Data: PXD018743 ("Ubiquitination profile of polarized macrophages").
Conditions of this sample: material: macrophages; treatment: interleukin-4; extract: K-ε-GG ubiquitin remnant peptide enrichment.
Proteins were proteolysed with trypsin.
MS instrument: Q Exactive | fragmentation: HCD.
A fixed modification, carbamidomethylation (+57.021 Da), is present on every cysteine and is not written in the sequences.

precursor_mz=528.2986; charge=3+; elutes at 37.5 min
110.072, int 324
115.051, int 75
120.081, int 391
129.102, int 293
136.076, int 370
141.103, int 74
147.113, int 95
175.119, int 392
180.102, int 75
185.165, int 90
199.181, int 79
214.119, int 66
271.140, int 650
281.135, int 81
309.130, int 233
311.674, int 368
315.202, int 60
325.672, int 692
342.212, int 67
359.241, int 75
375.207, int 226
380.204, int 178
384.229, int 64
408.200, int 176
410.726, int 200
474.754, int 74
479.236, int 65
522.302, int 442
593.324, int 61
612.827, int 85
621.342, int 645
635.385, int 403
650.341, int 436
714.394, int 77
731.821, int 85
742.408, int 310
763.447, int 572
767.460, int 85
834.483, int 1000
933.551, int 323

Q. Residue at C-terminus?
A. R (arginine).

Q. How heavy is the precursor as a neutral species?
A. The m/z less the proton mass (1.00728), all multiplied by 3, is 1581.874 Da.

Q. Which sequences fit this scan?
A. VK(+114.04)GGGHVAQIYAIR (confidence 99%)

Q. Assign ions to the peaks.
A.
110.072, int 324 [immonium H]
115.051, int 75 [internal-GG]
120.081, int 391 [none]
129.102, int 293 [none]
136.076, int 370 [immonium Y]
141.103, int 74 [none]
147.113, int 95 [none]
175.119, int 392 [y1]
180.102, int 75 [none]
185.165, int 90 [none]
199.181, int 79 [none]
214.119, int 66 [none]
271.140, int 650 [none]
281.135, int 81 [none]
309.130, int 233 [internal-GGGH]
311.674, int 368 [none]
315.202, int 60 [none]
325.672, int 692 [b6²⁺]
342.212, int 67 [b2]
359.241, int 75 [y3]
375.207, int 226 [b7²⁺]
380.204, int 178 [none]
384.229, int 64 [none]
408.200, int 176 [none]
410.726, int 200 [b8²⁺]
474.754, int 74 [b9²⁺]
479.236, int 65 [none]
522.302, int 442 [y4]
593.324, int 61 [none]
612.827, int 85 [b11²⁺]
621.342, int 645 [y12²⁺]
635.385, int 403 [y5]
650.341, int 436 [b6]
714.394, int 77 [none]
731.821, int 85 [none]
742.408, int 310 [y13²⁺]
763.447, int 572 [y6]
767.460, int 85 [none]
834.483, int 1000 [y7]
933.551, int 323 [y8]